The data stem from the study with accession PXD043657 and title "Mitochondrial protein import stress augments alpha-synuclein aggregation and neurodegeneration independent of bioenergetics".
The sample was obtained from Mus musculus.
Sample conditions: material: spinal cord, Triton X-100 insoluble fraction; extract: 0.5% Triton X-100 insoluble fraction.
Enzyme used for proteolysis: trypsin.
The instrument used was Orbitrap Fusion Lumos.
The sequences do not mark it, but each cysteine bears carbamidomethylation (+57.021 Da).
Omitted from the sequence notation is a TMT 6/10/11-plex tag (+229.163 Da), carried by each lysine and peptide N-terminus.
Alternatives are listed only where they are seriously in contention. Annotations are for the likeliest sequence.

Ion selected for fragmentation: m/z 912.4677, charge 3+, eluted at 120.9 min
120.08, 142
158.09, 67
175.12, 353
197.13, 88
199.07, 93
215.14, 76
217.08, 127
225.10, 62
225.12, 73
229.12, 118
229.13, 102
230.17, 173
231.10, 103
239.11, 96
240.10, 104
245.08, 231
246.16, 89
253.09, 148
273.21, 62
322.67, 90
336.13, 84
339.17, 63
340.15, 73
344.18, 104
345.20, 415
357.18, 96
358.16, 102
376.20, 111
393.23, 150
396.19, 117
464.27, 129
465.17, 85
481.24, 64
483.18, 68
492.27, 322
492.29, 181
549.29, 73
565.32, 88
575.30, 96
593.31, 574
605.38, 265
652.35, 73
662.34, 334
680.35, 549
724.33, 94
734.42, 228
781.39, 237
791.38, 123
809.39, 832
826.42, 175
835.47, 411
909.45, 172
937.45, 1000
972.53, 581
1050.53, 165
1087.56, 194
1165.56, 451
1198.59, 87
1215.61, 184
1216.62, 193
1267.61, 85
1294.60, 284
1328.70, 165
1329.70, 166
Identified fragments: {"175.12": "y1", "246.16": "y2", "393.23": "y3", "492.29": "y4", "605.38": "y5", "734.42": "y6", "835.47": "y7", "972.53": "y8", "1087.56": "y9", "1215.61": "y10", "1328.70": "y11", "345.20": "b1", "492.27": "b2", "593.31": "b3", "680.35": "b4", "809.39": "b5", "937.45": "b6", "1050.53": "b7", "1165.56": "b8", "1294.60": "b9", "158.09": "y1-NH3", "229.13": "y2-NH3", "376.20": "y3-NH3", "1198.59": "y10-NH3", "575.30": "b3-H2O", "662.34": "b4-H2O", "791.38": "b5-H2O", "464.27": "a2", "565.32": "a3", "652.35": "a4", "781.39": "a5", "909.45": "a6", "199.07": "internal SE-H2O", "217.08": "internal SE", "225.10": "internal N[Deamidated]H-CO", "229.12": "internal ID", "231.10": "internal TE", "239.11": "internal HT", "245.08": "internal DE", "253.09": "internal N[Deamidated]H", "340.15": "internal IDE-H2O", "344.18": "internal TEI", "357.18": "internal QID", "358.16": "internal IDE", "481.24": "internal HTEI", "483.18": "internal N[Deamidated]HTE", "120.08": "Imm-F", "230.17": "whole tag", "1216.62": "y10 13C", "1329.70": "y11 13C"}
Sequence: DFTSEQIDEILQN[Deamidated]HTEIVFAR - almost certain
Mods: deamidation on N13 | Molecular formula: C118[13C]4H188N29[15N]O41 | Calculated monoisotopic mass: 2734.3653 Da | Error: +5.8 ppm | Protein match: Sodium/potassium-transporting ATPase subunit alpha-3 (Atp1a3, Q6PIC6) | Order taken from the database: none